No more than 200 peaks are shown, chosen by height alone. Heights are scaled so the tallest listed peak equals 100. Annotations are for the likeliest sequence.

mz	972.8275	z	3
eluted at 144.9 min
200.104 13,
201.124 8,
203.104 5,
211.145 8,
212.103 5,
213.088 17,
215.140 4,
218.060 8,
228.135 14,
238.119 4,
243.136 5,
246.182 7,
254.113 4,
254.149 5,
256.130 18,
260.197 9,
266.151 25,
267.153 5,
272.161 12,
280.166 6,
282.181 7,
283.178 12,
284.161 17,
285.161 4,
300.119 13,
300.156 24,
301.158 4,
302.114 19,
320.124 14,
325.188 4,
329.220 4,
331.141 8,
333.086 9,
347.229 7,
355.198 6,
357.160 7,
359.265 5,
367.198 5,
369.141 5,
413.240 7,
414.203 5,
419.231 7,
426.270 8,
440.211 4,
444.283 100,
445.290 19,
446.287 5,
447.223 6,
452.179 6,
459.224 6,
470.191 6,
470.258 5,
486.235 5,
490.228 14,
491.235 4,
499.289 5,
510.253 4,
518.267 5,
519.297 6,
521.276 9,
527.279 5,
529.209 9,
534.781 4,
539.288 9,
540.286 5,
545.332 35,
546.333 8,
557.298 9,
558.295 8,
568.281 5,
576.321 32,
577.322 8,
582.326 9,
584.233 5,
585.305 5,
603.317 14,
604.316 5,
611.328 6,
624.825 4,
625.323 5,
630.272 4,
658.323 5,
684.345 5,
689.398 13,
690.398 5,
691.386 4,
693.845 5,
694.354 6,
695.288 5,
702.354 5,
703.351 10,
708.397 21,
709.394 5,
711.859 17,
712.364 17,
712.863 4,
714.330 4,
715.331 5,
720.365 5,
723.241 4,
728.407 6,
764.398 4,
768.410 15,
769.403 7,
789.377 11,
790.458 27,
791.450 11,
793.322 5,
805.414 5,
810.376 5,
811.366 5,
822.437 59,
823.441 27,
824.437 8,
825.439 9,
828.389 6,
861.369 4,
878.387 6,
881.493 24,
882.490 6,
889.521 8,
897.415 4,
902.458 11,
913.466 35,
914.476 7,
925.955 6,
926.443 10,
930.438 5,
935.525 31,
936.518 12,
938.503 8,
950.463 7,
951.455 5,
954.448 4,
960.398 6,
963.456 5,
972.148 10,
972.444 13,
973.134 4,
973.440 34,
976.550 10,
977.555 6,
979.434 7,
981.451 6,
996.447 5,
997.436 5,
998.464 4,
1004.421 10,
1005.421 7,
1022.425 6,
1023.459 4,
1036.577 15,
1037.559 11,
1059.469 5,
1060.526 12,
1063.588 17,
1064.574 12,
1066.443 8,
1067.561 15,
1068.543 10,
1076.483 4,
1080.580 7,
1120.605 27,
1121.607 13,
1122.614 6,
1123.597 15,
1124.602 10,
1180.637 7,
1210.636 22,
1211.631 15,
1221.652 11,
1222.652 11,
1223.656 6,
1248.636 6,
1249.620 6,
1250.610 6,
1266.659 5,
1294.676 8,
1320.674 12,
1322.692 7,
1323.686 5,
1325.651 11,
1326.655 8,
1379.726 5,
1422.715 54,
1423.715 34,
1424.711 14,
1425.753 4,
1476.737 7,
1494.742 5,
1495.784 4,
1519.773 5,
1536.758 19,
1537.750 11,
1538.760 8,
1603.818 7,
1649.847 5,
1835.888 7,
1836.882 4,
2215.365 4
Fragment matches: y2+ (260.197), y3+ (347.229), y4+ (444.283), y5+ (545.332), y6+ (708.397), y7+ (822.437), y8+ (935.525), y9+ (1036.577), y10+ (1123.597), y11+ (1210.636), y12+ (1325.651), y13+ (1422.715), y13++ (711.859), y14+ (1536.758), y15+ (1649.847), y15++ (825.439), y17+ (1835.888), b2+ (200.104), b6+ (539.288), b10+ (1080.580), b12+ (1266.659), b13+ (1379.726), y3-H2O+ (329.220), y4-H2O+ (426.270), y7-NH3+ (805.414), y13-NH3++ (703.351), b6-H2O+ (521.276), b8-NH3+ (764.398), b9-NH3+ (950.463), b12-H2O+ (1248.636), b12-NH3+ (1249.620), b12-H2O++ (624.825), b12-NH3++ (625.323), b14-NH3+ (1476.737), PGK internal (283.178), PN[Deamidated]S internal (300.119), GLE internal (300.156), INP internal (325.188), IGEI internal (413.240), GLEW internal (486.235), PGKGLE internal (582.326), GLE internal iso1 (301.158), y4+ iso1 (445.290), y5+ iso1 (546.333), y6+ iso1 (709.394), y13++ iso1 (712.364), y13++ iso2 (712.863), y7+ iso1 (823.441), y7+ iso2 (824.437), y10+ iso1 (1124.602), y11+ iso1 (1211.631), y12+ iso1 (1326.655), y13+ iso1 (1423.715), y13+ iso2 (1424.711), y14+ iso1 (1537.750), y14+ iso2 (1538.760), y17+ iso1 (1836.882)
Best candidate: QAPGKGLEWIGEINPN[Deamidated]SSTINYTPSLK picked at isotope +1
Reliability: tentative
Other candidates: QAPGKGLEWIGEIN[Deamidated]PN[Deamidated]SSTINYTPSLK (doubtful); QAPGKGLEWIGEINPDSSTINYTPSLK picked at isotope +1 (doubtful)
Observed mass: 2915.461 Da (M+1 peak)

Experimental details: Proteins were cut into peptides with trypsin. Run on Q Exactive HF, fragmented with HCD.